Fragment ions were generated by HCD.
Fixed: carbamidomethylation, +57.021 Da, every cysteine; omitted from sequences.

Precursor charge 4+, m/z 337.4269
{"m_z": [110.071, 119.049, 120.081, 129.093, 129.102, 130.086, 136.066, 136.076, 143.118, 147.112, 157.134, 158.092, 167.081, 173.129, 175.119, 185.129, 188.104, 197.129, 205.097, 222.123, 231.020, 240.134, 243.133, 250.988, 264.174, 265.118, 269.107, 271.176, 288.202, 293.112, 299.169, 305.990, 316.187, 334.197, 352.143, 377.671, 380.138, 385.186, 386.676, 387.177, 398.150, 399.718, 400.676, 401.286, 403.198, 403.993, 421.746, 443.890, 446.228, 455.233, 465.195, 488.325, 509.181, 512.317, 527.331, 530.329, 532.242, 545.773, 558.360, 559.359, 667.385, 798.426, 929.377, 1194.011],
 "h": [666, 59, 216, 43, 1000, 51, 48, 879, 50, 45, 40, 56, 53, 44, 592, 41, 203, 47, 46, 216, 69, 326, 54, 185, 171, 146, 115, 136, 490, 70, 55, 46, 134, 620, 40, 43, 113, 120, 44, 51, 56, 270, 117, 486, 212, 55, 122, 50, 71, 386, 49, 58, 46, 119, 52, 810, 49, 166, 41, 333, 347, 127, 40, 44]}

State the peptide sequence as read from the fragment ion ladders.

The precursor sits at m/z 337.4269 with charge 4+, so the neutral mass is 1345.678 Da.

Beginning at water plus a proton (19.018), read the y ions from the C-terminus:
y1 175.119: +156.101 = R
y2 288.202: +113.083 = L/I
y3 401.286: +113.084 = L/I
y4 530.329: +129.043 = E
y5 667.385: +137.056 = H
y6 798.426: +131.041 = M
Delta (MH+ - last y): 548.26 = an unresolved gap

That gives [gap 548.26]MHELLR; these steps do not settle the rest. Each L may be isoleucine.

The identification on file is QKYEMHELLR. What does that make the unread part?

QKYE accounts for the 548.26 gap (calc. 548.259).
Total: 1345.681 Da calculated, 1345.678 Da from the precursor.

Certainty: 99%
Ion assignments: 110.071 -> imm. H, 120.081 -> b2-H2O++, 136.076 -> imm. Y, 158.092 -> y1-NH3, 175.119 -> y1, 240.134 -> b2-NH3, 243.133 -> int EL, 265.118 -> int YE-CO, 269.107 -> int MH, 271.176 -> y2-NH3, 288.202 -> y2, 293.112 -> int YE, 334.197 -> y5++, 380.138 -> int EMH-H2O, 398.150 -> int EMH, 399.718 -> y6++, 400.676 -> b6-NH3++, 401.286 -> y3, 403.198 -> b3-NH3, 455.233 -> y7-H2O++, 465.195 -> b7-NH3++, 512.317 -> y4-H2O, 530.329 -> y4, 532.242 -> b4-NH3, 545.773 -> y8++, 667.385 -> y5, 798.426 -> y6, 929.377 -> b7-NH3